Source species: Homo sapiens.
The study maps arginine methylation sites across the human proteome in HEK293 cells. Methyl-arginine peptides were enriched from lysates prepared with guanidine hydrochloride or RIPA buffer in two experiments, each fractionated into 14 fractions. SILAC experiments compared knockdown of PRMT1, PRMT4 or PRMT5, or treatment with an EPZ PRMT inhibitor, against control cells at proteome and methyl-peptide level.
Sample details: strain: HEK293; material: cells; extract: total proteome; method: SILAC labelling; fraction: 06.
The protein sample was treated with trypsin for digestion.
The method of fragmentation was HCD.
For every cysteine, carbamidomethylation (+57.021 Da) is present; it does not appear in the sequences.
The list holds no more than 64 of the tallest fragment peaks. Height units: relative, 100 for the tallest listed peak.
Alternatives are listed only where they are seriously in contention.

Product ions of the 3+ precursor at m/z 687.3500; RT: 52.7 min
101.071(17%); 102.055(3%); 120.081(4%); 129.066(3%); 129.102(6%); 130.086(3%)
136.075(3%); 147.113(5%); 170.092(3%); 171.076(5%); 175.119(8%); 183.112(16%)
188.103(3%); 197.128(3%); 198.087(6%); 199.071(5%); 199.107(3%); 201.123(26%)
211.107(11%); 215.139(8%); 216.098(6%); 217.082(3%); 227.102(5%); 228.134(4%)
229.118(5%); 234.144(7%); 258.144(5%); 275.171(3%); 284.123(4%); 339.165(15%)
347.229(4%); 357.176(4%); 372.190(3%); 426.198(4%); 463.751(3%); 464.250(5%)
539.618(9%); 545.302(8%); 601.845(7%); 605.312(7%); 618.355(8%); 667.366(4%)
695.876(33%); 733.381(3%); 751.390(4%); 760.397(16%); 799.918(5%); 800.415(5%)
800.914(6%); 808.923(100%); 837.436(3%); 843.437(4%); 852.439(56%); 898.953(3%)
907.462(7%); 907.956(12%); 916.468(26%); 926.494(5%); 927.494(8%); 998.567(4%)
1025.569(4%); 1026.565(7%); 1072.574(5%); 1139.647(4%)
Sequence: EVQSPEGMISLRDTAASLR
Certainty: 0.99
Monoisotopic mass: 2059.0368 Da
Share of listed intensity explained: 75%
Bonds covered: 11 of 18
Taxon: Homo sapiens
Observed mass: 2059.028 Da
Fragment annotation:
175.119,y1+ +R
618.355,y6+
733.381,y7+ +D
545.302,y10++ +SLR
601.845,y11++ +I
667.366,y12++ +M
695.876,y13++ +G
760.397,y14++ +E
808.923,y15++ +P
852.439,y16++ +S
916.468,y17++ +Q
229.118,b2+ +EV
357.176,b3+ +Q
1072.574,y10-NH3+
751.390,y14-H2O++
799.918,y15-H2O++
800.415,y15-NH3++
843.437,y16-H2O++
907.462,y17-H2O++
907.956,y17-NH3++
211.107,b2-H2O+
339.165,b3-H2O+
426.198,b4-H2O+
102.055,a1+
201.123,a2+
188.103,int(QS-CO)
198.087,int(QS-H2O)
199.071,int(DT-H2O)
199.107,int(PE-CO)
216.098,int(QS)
217.082,int(DT)
227.102,int(PE)
228.134,int(VQ)
284.123,int(PEG)
101.071,imm. Q
800.914,y15-NH3++ iso1